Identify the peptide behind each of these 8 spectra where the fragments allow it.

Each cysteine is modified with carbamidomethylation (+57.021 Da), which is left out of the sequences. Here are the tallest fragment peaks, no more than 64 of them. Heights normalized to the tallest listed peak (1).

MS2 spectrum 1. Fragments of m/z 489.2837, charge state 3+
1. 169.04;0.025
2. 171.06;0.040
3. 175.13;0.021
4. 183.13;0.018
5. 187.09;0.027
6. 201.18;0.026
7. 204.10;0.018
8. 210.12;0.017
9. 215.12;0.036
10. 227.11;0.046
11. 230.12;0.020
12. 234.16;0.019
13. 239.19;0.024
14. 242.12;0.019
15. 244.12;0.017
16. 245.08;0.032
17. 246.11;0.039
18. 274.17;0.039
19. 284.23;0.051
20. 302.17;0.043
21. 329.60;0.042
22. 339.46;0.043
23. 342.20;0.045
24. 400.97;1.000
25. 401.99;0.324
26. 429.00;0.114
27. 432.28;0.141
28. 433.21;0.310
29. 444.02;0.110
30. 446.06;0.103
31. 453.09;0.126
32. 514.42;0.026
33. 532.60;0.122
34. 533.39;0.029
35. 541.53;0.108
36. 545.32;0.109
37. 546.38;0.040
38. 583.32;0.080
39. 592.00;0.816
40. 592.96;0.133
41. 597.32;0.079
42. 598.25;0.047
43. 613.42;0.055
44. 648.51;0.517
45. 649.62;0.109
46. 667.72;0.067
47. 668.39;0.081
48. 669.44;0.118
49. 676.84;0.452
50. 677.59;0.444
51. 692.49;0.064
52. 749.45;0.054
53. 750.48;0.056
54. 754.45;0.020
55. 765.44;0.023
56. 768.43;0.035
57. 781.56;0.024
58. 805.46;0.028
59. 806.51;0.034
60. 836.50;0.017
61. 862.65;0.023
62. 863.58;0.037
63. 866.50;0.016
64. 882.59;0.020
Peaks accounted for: 597.32 y5 | 668.39 y6 +A | 882.59 y8 +TI | 541.53 y10++ +QA | 592.00 y11++ +T | 648.51 y12++ +I | 676.84 y13++ +G | 171.06 b2 +LG | 284.23 b3 +I
Peptide call: LGITQATIAHALEK [probable]

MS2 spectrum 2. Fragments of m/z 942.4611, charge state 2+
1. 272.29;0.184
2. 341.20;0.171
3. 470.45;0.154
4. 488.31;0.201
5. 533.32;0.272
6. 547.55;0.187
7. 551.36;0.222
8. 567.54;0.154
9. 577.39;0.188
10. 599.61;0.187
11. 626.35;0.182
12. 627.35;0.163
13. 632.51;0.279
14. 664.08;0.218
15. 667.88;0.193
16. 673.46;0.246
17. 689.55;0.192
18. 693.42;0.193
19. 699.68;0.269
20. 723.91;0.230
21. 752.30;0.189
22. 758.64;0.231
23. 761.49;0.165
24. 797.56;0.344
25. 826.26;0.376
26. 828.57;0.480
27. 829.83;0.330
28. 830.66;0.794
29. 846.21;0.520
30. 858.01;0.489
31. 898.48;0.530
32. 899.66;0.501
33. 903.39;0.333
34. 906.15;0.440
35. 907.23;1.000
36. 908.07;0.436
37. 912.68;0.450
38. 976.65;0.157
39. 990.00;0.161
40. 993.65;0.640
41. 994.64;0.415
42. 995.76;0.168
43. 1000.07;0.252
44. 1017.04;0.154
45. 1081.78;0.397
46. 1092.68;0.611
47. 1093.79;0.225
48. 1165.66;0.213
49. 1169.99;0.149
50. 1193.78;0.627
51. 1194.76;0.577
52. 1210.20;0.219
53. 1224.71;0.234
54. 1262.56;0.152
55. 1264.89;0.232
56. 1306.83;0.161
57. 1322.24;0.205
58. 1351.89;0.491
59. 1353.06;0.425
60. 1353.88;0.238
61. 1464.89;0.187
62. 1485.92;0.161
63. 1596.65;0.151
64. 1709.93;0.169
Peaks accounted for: 488.31 y4 | 993.65 y8 | 1092.68 y9 +V | 1193.78 y10 +T | 1264.89 y11 +A | 1351.89 y12 +S | 1464.89 y13 +L | 533.32 b5 | 1596.65 b15 | 1709.93 b16 +L | 470.45 y4-H2O | 599.61 y5-H2O | 976.65 y8-NH3 | 673.46 b7-H2O | 994.64 y8 isotope | 1093.79 y9 isotope | 1194.76 y10 isotope | 1353.06 y12 isotope
Peptide call: SANFLSATVM[Oxidation]DNESILR [confident]

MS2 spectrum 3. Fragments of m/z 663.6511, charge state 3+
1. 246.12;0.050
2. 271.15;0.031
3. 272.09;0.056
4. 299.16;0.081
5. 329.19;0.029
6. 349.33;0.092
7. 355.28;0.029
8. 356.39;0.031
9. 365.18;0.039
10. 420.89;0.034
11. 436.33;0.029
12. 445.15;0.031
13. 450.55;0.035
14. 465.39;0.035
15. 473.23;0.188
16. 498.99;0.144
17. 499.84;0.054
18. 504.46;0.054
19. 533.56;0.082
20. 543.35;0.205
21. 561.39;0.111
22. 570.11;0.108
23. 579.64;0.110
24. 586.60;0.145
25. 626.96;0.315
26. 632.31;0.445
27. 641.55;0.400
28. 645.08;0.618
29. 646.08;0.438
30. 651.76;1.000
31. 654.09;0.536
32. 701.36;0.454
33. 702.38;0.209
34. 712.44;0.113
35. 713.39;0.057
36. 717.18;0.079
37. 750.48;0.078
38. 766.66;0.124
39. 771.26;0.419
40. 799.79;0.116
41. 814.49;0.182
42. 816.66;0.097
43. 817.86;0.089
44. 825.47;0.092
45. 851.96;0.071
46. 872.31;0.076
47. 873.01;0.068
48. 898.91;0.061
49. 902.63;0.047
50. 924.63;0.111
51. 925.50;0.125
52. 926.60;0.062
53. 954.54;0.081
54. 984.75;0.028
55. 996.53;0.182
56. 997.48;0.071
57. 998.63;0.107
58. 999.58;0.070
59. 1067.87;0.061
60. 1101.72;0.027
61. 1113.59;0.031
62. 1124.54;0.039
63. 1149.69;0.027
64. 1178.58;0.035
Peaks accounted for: 246.12 y2 +AR | 473.23 y4 +NL | 586.60 y5 +I | 701.36 y6 +D | 814.49 y7 +I | 712.44 b5 | 645.08 b11++ | 713.39 b5 isotope
Peptide call: YTHYM[Oxidation]TSSTSIDINLAR [likely]; or YTHYM[Oxidation]TSSTSIDLNLAR [unlikely]
The sequence fits with Ile and with Leu.

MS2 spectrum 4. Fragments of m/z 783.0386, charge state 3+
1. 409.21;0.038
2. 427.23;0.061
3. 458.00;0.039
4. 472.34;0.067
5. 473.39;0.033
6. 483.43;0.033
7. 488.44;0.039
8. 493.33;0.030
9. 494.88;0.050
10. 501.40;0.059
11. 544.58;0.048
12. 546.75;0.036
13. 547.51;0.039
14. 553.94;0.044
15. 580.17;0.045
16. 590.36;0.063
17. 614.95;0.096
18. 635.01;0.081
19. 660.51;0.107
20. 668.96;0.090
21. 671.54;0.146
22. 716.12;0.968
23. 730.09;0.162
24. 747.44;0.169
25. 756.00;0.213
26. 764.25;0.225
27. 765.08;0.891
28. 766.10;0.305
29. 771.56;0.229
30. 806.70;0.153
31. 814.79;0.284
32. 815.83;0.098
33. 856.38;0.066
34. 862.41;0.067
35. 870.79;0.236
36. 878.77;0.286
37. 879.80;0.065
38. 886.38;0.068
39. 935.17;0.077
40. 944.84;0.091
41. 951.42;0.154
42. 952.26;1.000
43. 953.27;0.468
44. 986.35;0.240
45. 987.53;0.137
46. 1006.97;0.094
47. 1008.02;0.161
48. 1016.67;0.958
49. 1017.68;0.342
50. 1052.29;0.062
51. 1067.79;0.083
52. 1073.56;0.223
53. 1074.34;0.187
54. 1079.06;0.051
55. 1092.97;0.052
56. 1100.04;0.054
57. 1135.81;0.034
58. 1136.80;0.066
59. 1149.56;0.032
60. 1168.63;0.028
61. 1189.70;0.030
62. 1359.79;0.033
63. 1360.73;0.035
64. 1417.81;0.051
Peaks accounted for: nothing assigned
Peptide call: no confident match

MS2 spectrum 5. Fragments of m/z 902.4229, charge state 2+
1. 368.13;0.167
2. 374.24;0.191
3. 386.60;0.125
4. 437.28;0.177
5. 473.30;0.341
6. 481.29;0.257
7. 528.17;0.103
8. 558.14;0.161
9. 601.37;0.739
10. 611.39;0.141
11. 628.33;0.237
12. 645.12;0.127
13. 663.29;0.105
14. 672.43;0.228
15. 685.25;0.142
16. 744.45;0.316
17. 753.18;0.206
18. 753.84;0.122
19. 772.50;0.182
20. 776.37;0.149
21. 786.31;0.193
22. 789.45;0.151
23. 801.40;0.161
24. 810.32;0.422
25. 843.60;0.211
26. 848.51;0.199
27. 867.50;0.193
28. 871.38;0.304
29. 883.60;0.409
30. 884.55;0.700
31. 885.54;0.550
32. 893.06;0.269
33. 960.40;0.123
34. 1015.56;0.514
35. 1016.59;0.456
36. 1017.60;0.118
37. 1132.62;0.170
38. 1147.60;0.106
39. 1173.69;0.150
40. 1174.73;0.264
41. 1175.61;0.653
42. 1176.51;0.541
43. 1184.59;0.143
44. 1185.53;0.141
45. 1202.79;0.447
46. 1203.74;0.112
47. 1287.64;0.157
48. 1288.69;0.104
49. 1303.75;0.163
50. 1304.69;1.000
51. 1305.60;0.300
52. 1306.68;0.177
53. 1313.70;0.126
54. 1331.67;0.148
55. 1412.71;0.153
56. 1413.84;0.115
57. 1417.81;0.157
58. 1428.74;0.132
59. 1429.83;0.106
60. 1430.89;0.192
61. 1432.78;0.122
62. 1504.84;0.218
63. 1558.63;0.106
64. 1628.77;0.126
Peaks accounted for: nothing assigned
Peptide call: unknown

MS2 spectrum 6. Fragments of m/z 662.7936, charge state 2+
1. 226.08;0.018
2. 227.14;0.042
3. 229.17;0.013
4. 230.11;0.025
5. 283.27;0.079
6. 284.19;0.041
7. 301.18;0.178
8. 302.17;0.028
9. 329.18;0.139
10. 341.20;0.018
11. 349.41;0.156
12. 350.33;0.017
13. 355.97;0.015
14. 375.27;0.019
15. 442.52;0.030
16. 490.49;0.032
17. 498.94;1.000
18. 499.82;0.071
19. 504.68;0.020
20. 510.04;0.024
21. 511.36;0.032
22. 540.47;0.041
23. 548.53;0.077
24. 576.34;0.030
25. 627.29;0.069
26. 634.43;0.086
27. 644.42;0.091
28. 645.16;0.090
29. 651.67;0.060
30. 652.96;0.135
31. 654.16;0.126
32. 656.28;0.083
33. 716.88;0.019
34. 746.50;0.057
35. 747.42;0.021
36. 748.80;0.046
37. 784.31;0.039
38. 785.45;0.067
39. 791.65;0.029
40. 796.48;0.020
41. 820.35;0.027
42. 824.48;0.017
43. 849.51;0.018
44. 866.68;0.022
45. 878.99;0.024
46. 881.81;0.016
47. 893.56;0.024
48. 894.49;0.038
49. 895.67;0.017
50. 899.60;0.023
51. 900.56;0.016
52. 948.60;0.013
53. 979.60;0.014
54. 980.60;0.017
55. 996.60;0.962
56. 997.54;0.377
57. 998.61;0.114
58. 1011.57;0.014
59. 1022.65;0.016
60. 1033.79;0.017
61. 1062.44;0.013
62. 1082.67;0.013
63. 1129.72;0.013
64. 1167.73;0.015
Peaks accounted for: nothing assigned
Peptide call: no confident match

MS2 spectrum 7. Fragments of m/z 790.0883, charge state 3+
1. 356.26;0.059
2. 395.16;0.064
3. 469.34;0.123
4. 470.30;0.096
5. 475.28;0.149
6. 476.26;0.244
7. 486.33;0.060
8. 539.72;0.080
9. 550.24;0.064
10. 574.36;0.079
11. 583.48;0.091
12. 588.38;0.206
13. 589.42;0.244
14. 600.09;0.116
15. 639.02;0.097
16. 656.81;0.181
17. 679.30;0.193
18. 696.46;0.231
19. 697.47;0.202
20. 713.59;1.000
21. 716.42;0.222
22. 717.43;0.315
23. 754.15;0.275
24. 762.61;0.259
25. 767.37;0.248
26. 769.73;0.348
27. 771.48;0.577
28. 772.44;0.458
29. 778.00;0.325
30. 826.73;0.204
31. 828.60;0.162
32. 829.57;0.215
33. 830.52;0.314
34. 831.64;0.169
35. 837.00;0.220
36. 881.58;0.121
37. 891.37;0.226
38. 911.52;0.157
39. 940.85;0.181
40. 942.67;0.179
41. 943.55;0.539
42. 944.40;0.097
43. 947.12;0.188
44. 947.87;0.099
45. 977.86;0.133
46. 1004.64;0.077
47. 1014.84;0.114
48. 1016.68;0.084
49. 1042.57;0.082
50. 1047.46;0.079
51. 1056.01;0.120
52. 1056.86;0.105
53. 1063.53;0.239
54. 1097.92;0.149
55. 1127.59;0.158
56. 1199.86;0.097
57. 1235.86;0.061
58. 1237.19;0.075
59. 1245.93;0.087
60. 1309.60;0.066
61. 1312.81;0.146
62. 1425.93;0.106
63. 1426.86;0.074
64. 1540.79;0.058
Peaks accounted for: nothing assigned
Peptide call: unassigned

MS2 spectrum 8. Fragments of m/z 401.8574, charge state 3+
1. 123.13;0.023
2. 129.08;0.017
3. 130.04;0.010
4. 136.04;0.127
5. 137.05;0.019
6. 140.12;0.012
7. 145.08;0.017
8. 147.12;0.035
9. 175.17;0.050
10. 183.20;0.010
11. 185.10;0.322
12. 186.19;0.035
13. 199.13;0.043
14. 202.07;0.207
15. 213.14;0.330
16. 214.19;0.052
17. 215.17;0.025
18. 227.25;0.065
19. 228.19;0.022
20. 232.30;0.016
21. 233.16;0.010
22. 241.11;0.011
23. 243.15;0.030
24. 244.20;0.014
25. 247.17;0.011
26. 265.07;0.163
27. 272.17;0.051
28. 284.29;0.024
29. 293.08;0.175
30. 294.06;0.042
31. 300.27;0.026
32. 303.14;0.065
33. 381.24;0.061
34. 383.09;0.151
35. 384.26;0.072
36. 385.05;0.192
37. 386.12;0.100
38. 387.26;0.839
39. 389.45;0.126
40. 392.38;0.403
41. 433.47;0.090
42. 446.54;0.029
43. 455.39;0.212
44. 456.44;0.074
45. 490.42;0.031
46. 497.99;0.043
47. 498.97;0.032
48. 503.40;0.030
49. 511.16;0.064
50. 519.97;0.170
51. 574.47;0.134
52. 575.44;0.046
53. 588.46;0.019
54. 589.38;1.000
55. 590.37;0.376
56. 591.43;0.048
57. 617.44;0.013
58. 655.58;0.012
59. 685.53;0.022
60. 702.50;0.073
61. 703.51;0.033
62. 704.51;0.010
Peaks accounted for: nothing assigned
Peptide call: no peptide assigned

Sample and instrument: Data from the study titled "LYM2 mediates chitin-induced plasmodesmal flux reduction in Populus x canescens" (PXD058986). The sample material stems from Populus tremula x Populus alba. Protease: trypsin. The instrument was LTQ Orbitrap Velos. Fragment masses are of low resolution, good to about 0.5 m/z.